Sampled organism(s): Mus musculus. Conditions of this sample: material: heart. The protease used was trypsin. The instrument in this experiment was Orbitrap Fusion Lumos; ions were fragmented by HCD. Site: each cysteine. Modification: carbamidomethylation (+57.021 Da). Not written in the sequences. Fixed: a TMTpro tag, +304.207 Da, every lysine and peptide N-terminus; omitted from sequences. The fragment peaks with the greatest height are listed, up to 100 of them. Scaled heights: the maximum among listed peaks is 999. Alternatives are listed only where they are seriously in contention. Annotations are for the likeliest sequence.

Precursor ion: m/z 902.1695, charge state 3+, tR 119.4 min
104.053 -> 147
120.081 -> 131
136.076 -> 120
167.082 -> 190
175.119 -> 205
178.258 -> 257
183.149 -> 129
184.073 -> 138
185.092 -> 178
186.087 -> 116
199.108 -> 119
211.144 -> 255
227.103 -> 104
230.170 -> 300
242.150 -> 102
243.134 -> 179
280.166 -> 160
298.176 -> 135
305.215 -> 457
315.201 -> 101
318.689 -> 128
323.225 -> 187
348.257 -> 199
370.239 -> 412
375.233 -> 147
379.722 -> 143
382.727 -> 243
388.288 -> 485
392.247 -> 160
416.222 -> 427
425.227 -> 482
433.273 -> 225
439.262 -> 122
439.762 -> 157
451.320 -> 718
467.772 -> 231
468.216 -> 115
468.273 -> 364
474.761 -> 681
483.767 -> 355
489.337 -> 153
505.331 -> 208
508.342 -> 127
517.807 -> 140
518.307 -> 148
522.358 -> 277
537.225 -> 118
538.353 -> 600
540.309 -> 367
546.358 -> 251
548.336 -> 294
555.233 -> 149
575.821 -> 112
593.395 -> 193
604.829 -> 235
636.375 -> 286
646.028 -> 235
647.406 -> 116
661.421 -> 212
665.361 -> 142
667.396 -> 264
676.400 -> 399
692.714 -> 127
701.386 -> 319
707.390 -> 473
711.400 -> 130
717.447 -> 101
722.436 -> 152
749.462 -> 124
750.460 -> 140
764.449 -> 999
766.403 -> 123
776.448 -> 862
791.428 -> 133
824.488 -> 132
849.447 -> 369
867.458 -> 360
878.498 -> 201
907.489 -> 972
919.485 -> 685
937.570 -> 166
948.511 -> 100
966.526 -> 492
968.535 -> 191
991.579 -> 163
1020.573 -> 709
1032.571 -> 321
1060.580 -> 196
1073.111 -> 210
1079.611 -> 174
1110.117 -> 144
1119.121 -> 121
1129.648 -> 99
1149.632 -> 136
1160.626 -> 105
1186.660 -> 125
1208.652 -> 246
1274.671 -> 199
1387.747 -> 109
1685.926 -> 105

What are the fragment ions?
m/z 104.053: immonium M
m/z 175.119: y1
m/z 242.150: int. LGA
m/z 280.166: int. LPS-H2O
m/z 298.176: int. LPS
m/z 305.215: whole tag
m/z 375.233: y3
m/z 433.273: b1
m/z 546.358: b2
m/z 647.406: b3
m/z 676.400: y6
m/z 776.448: b4
m/z 791.428: y7
m/z 907.489: b5
m/z 919.485: y9
m/z 1020.573: b6
m/z 1032.571: y10
m/z 1160.626: y11
m/z 1274.671: y12
m/z 1387.747: y13

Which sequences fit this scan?
QLTEMLPSILNQLGADSLTSLR (prob. 0.99)

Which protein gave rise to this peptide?
Transcription factor BTF3 (Btf3, Q64152), residues 140 to 161.

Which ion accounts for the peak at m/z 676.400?
The ion at m/z 676.400 is y6, corresponding to the last 6 residues (SLTSLR), charge 1+.

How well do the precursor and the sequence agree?
Since the calculated m/z is 902.1673, the error works out to +2.4 ppm.